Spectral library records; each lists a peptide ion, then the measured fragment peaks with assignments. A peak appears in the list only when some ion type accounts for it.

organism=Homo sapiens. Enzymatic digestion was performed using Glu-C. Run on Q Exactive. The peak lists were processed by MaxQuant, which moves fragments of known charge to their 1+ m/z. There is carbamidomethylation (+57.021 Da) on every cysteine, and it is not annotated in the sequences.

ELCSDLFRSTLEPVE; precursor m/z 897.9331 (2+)
133.043 [13] imm C(cam)
148.060 [13] y1
215.139 [14] a2
243.134 [6] b2
247.129 [21] y2
326.171 [5] y3-18
344.182 [84] y3
385.154 [10] b3-18
930.493 [6] y8
1077.562 [8] y9
1191.544 [5] b10-18
1209.557 [22] b10
1294.646 [11] a11
1322.643 [17] b11
1392.701 [10] y12
1423.691 [26] a12
1433.674 [23] b12-18
1451.685 [100] b12
1552.735 [7] y13
Confidence: 99%

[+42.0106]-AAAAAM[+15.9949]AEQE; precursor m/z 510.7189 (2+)
84.045 [27] imm E-18
86.061 [6] a1
101.071 [18] imm Q
102.055 [24] imm E
114.055 [12] b1
115.087 [8] int AA-28
130.050 [17] y1-18
143.082 [10] int AA
148.061 [53] y1
185.092 [100] b2
201.087 [6] int AE
214.119 [7] int AAA
219.080 [21] int AM[+15.9949]
228.134 [12] a3
256.129 [64] b3
258.109 [28] y2-18
259.093 [26] y2-17
276.119 [12] y2
290.117 [24] int AAM[+15.9949]
327.166 [32] b4
329.146 [5] int AEQ
348.122 [8] int M[+15.9949]AE
361.154 [16] int AAAM[+15.9949]
388.138 [3] y3-17
398.204 [32] b5
419.160 [8] int AM[+15.9949]AE
545.240 [8] b6
Confidence: 99%

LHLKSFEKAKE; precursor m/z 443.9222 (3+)
102.055 [20] imm E
110.072 [32] imm H
120.081 [13] imm F
130.050 [10] y1-18
148.060 [30] y1
200.139 [9] int KA
223.155 [23] a2
242.186 [7] int LK
251.150 [65] b2
258.145 [3] y2-18
276.155 [9] y2
328.234 [2] int KAK
347.192 [8] y3
364.234 [9] b3
475.251 [3] y8-17^2+
476.288 [3] int LKSF
586.319 [3] y5-18
604.330 [7] y5
751.398 [6] y6
838.429 [22] y7
966.525 [16] y8
1061.596 [5] y9-18
1079.610 [17] y9
1198.651 [22] y10-18
1216.668 [100] y10
1329.753 [24] precursor
Confidence: 99%

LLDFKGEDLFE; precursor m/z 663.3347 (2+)
102.055 [6] imm E
120.081 [100] imm F
130.050 [8] y1-18
148.060 [37] y1
199.180 [33] a2
201.123 [1] int LD-28
227.175 [9] b2
229.118 [2] int LD
233.164 [2] int LF-28
261.159 [1] int LF
276.170 [3] int FK
277.116 [3] y2-18
295.128 [29] y2
302.098 [4] int GED
342.202 [9] b3
376.185 [1] int LDF
391.196 [1] int DFK
415.182 [4] int GEDL
430.192 [2] int KGED
461.276 [3] a4
489.270 [2] b4
504.280 [1] int LDFK
617.365 [2] b5
803.429 [3] b7
837.403 [4] y7
900.446 [2] b8-18
918.456 [16] b8
984.465 [2] y8
1003.546 [4] a9
1013.530 [3] b9-18
1031.539 [11] b9
1081.479 [1] y9-18
1099.493 [7] y9
1212.576 [1] y10
Confidence: 99%

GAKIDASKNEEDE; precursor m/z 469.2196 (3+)
101.071 [14] a2
102.055 [67] imm E
129.066 [10] b2
130.050 [66] y1-18
148.060 [100] y1
239.150 [4] b3-18
245.077 [23] y2-18
257.161 [13] b3
263.087 [34] y2
352.234 [11] b4-18
370.245 [32] b4
372.187 [5] int KNE
387.187 [4] int IDAS
428.252 [5] int AKID
485.272 [22] b5
556.308 [14] b6
643.337 [5] b7
771.439 [5] b8
997.501 [4] b10-17
1014.519 [11] b10
1258.589 [5] b12
Confidence: 99%